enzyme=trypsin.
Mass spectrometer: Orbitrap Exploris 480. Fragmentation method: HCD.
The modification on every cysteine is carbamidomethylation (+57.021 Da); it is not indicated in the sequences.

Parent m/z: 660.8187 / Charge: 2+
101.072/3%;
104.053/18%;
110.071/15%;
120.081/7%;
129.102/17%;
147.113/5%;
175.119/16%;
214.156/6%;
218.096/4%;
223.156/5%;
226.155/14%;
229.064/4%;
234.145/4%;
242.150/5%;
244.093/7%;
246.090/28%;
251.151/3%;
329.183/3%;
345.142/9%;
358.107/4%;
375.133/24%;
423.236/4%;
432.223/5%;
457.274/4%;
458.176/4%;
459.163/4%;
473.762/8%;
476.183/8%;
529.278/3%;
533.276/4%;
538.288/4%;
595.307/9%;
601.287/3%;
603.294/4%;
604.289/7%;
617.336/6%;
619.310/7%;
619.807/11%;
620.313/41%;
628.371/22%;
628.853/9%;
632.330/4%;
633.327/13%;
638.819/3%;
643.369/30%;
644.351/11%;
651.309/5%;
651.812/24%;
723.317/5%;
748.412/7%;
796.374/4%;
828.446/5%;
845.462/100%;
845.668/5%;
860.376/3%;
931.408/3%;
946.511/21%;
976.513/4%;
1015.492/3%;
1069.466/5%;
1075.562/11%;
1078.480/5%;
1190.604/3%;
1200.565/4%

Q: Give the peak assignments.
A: y1 +R (175.119), y5 (620.313), y6 +K (748.412), y7 +P (845.462), y7(2+) (423.236), y8 +T (946.511), y8(2+) (473.762), y9 +E (1075.562), y9(2+) (538.288), y10(2+) +N (595.307), b2 +MN (246.090), b3 +E (375.133), b4 +T (476.183), y5-NH3 (603.294), y7-NH3 (828.446), y9-H2O(2+) (529.278), b2-NH3 (229.064), b3-NH3 (358.107), b4-H2O (458.176), b4-NH3 (459.163), a2 (218.096), precursor-H2O(2+) (651.812), int. PK (226.155), int. NE (244.093), int. NET (345.142), imm. M (104.053), imm. F (120.081)

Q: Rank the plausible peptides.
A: MNETPKPNSFR, probability 99%

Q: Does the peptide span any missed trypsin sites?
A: No missed cleavages.

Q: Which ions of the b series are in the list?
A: b2, b3 and b4.